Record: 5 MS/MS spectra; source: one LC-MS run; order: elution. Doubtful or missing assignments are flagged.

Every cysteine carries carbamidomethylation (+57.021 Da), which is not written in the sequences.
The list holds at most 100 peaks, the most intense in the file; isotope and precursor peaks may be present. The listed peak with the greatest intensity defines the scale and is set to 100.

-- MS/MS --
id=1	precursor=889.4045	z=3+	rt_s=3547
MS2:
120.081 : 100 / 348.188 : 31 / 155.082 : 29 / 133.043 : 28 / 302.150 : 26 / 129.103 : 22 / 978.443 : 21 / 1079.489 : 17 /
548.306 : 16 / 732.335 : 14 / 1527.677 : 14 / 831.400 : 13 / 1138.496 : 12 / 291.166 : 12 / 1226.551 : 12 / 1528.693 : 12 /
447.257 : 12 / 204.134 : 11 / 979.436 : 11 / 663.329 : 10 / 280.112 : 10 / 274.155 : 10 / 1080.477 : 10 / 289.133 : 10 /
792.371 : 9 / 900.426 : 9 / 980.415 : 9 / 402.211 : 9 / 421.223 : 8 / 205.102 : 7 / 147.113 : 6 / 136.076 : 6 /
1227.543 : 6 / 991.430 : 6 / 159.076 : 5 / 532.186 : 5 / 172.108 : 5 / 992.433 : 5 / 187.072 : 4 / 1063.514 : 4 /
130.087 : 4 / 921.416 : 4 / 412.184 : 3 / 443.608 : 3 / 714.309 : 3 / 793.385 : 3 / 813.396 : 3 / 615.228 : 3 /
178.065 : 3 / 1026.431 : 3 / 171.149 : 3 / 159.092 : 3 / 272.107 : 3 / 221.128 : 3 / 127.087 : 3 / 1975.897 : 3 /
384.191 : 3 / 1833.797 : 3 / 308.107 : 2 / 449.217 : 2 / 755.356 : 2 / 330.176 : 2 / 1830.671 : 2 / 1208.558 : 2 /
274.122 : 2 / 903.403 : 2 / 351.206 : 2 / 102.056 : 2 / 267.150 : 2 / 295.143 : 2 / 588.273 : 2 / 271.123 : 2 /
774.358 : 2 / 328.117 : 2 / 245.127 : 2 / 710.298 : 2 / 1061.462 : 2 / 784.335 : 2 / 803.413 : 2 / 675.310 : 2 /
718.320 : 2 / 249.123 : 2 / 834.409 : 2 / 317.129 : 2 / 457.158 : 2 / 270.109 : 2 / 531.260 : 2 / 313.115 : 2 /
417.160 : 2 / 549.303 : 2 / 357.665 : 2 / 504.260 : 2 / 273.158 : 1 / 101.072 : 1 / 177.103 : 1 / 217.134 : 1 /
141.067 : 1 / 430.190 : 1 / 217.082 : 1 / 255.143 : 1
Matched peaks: no assignments
Matches: no confident match
Measured neutral mass: 2665.192 Da
Seems to contain ions of: CKIEGSGVCFPGFFTGEEDTVGSGK, charge 3, m/z 889.07; its peaks: 147.113 is y(1) | 204.134 is y(2) | 289.133 is b(2) | 291.166 is y(3) | 348.188 is y(4) | 447.257 is y(5) | 531.260 is b(4) | 548.306 is y(6) | 663.329 is y(7) | 675.310 is b(6) | 732.335 is b(7) | 792.371 is y(8) | 831.400 is b(8) | 921.416 is y(9) | 978.443 is y(10) | 991.430 is b(9) | 1079.489 is y(11) | 1138.496 is b(10) | 1226.551 is y(12)

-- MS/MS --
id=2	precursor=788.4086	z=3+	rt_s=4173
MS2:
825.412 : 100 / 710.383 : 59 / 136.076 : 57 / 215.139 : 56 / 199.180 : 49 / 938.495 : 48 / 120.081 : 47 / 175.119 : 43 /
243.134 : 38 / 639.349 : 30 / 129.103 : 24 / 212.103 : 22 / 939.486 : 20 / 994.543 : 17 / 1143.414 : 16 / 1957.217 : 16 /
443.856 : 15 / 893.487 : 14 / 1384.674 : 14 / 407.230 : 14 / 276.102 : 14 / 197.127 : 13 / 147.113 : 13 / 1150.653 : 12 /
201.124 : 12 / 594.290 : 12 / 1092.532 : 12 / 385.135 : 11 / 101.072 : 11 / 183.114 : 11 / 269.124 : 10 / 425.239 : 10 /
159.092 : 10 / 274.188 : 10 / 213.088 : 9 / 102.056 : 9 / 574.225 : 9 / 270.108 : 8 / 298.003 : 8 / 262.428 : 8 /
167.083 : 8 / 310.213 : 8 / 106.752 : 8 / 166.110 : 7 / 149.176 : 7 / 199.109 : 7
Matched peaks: no assignments
Matches: no reliable match
Measured neutral mass: 2362.204 Da

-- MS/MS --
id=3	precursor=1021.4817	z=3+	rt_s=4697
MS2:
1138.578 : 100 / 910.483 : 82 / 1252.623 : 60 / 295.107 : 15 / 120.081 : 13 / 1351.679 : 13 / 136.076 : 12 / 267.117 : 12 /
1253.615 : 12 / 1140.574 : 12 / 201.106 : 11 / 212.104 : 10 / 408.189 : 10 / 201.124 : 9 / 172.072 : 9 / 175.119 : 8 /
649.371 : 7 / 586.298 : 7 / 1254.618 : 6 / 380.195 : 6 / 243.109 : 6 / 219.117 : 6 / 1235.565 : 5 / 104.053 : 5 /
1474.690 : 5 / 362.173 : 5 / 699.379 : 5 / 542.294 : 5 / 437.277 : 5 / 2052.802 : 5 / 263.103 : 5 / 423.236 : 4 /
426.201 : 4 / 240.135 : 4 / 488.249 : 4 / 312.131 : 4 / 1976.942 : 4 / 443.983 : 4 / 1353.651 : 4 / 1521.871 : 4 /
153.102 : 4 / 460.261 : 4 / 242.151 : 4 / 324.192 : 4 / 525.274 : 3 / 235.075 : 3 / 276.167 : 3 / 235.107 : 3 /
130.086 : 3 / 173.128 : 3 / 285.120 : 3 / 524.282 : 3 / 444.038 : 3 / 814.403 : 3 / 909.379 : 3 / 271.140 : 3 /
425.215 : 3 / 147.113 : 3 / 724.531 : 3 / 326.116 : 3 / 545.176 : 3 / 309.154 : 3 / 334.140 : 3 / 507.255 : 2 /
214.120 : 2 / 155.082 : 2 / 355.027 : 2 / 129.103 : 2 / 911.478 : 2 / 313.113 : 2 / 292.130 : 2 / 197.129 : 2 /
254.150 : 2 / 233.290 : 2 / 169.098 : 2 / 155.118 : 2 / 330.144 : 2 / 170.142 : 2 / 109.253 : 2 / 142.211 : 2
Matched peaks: 175.119 is y(1) +R | 276.167 is y(2) +T | 423.236 is y(3) +F | 586.298 is y(4) +Y | 699.379 is y(5) +L | 910.483 is y(7) +PN | 1138.578 is y(9) +PM | 1252.623 is y(10) +N | 1351.679 is y(11) +V | 172.072 is b(2) +GN | 243.109 is b(3) +A | 330.144 is b(4) +S | 542.294 is b(6) +LV | 1235.565 is y(10)-NH3 | 312.131 is b(4)-H2O | 313.113 is b(4)-NH3 | 425.215 is b(5)-H2O | 426.201 is b(5)-NH3 | 524.282 is b(6)-H2O | 525.274 is b(6)-NH3 | 173.128 is int SL-CO | 201.124 is int SL | 212.104 is int NP | 214.120 is int VN | 235.075 is int SM[+15.9949] | 235.107 is int DF-CO | 263.103 is int DF | 362.173 is int VDF | 488.249 is int PNLY | 104.053 is imm M | 120.081 is imm F | 136.076 is imm Y
Matches:
#1 GNASLVDFVADSDSSM[+15.9949]VVNPMPNLYFTR | highly likely
Measured neutral mass: 3061.423 Da

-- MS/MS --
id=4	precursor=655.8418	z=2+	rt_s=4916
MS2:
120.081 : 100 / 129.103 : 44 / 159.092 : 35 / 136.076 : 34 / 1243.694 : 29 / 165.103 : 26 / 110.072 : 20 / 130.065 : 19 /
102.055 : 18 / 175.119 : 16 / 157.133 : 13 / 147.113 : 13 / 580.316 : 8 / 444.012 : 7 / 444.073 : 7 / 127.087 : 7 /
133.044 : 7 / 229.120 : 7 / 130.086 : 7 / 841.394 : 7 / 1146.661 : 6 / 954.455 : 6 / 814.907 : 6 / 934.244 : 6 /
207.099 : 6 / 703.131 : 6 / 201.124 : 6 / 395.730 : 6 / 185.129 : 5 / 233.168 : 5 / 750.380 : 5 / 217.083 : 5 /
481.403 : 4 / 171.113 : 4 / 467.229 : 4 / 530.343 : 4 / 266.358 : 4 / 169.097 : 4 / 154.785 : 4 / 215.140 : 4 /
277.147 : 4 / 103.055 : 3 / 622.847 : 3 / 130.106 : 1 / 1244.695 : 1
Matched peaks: no assignments
Matches: none found
Measured neutral mass: 1309.669 Da

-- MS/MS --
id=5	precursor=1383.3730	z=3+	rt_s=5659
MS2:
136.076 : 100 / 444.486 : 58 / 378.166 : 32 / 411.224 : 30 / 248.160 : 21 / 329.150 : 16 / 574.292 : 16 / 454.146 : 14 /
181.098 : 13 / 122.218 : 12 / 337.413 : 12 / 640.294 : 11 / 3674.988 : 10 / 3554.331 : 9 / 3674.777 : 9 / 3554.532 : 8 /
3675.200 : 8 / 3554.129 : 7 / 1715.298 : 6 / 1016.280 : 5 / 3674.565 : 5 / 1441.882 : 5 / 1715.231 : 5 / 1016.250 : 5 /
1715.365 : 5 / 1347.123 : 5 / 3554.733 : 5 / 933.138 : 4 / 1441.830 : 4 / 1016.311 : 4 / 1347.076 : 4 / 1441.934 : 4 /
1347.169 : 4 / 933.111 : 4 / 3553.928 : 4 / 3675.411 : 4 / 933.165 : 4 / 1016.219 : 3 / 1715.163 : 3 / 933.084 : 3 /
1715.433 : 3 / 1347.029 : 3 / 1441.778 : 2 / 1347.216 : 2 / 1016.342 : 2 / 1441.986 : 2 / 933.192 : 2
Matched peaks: 248.160 is y(2) +TK | 411.224 is y(3) +Y | 574.292 is y(4) +Y | 378.166 is b(3) +VDY | 136.076 is imm Y
Matches:
#1 VDYITGEDKVTTM[+15.9949]PTIQLEDTALIDLINDVQLYYTK | about even
Measured neutral mass: 4147.097 Da

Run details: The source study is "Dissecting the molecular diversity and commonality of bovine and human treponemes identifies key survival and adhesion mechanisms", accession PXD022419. Experimental condition: material: cell pellet. Protein digestion was performed with trypsin. The instrument used was Q Exactive.